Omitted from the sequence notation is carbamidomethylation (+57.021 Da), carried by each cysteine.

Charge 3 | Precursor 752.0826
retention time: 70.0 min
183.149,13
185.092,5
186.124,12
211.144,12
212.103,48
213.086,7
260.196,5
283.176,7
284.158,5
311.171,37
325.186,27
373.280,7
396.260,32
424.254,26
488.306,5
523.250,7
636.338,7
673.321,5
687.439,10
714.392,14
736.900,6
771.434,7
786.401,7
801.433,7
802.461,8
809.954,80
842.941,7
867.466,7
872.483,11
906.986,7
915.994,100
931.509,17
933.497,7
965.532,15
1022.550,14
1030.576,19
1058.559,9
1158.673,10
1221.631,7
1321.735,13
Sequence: LPNVPDPSIYKVEDAKDLLK
Confidence: 99%
Not ruled out: nothing close
Molecular formula: C103H168N24O32 | Theoretical neutral mass: 2253.2256 Da | Precursor mass error: +0.1 ppm | Explained intensity: 86% | Backbone bonds with an ion: 14 of 19 | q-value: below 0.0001 | Protein: Complex I-B12 (100116085, A0A7M6UDE5) | Residues: 9-28 | Protein's organism: Nasonia vitripennis | Measured neutral mass: 2253.226 Da | Order not shown by the fragments: L1-P2, P7-I9, A15-K16, L19-K20
Annotated peaks: 183.149 is a2; 185.092 is int PS; 211.144 is b2; 212.103 is int PN; 213.086 is int PD; 260.196 is y2; 311.171 is int PNV; 325.186 is b3; 373.280 is y3; 396.260 is a4; 424.254 is b4; 488.306 is y4; 523.250 is int PNVPD; 636.338 is b6; 673.321 is int PDPSIY; 687.439 is y6; 801.433 is y14-NH3++; 802.461 is y7; 809.954 is y14++; 867.466 is y15++; 906.986 is y16-H2O++; 915.994 is y16++; 931.509 is y8; 933.497 is b9; 965.532 is y17++; 1022.550 is y18++; 1030.576 is y9; 1158.673 is y10; 1321.735 is y11

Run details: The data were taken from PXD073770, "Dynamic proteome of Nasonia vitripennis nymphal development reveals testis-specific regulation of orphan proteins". The sample was taken from Nasonia vitripennis. Enzymatic digestion was performed using trypsin. The measurements were made on Q Exactive HF.